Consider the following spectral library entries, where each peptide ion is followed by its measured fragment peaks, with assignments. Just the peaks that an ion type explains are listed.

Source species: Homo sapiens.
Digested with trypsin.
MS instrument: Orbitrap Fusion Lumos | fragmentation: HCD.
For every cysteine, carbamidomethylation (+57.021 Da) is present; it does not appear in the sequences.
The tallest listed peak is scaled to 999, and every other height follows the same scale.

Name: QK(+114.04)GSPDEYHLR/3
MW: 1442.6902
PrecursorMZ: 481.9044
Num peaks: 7
175.118 999 y_1
288.204 335 y_2
350.181 325 y_5-H2O++
425.261 369 y_3
465.228 601 y_7++
717.371 501 y_5
929.446 354 y_7
Match confidence: 0.99